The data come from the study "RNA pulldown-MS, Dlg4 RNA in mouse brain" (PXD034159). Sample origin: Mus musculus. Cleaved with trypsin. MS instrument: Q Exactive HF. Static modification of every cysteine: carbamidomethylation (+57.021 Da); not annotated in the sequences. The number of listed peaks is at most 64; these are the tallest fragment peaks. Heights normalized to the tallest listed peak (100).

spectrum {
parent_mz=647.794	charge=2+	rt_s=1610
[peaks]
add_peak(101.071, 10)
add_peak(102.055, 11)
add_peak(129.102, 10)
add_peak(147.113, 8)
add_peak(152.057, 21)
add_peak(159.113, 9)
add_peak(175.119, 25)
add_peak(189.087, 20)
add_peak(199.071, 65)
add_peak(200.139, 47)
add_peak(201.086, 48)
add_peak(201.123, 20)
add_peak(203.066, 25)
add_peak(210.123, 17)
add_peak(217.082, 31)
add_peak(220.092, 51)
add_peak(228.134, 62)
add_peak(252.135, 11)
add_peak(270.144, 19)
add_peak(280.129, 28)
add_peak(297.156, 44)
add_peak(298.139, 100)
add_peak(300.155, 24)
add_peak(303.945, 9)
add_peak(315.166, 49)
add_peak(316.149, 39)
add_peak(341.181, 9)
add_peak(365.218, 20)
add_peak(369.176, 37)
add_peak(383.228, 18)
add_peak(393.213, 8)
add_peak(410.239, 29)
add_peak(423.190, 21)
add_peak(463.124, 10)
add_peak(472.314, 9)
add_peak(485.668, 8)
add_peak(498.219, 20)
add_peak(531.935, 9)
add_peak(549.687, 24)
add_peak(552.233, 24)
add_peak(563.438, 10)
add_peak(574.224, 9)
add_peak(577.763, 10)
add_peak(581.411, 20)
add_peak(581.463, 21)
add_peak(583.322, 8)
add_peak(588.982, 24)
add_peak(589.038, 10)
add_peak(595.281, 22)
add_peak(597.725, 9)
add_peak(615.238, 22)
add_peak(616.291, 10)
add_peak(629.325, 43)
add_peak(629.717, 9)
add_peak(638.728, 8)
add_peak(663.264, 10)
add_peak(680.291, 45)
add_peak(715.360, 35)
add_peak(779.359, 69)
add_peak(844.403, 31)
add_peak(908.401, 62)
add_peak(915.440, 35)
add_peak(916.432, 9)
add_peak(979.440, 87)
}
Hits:
  ESVAEVQEM[+15.9949]EK (99%)
Modified residues: oxidation on M9
Chemical formula: C52H87N13O23S
Theoretical neutral mass: 1293.5758 Da
Intensity explained: 48%
Source protein: IQ motif and SEC7 domain-containing protein 1 (Iqsec1, Q8R0S2)
Location: 857-867
Organism: Mus musculus
Measured neutral mass: 1293.573 Da
Residues the ladder does not order: E1-S2, M9-E10
Interpreted peaks: 101.071 [immonium Q] | 102.055 [a1] | 129.102 [y1-H2O] | 147.113 [y1] | 189.087 [a2] | 199.071 [b2-H2O] | 217.082 [b2] | 298.139 [b3-H2O] | 300.155 [internal VAE] | 316.149 [b3] | 369.176 [b4-H2O] | 423.190 [y3] | 498.219 [b5-H2O] | 552.233 [y4] | 616.291 [y5-CH4SO] | 663.264 [y5-NH3] | 680.291 [y5] | 715.360 [y6-CH4SO] | 779.359 [y6] | 844.403 [y7-CH4SO] | 908.401 [y7] | 915.440 [y8-CH4SO] | 979.440 [y8]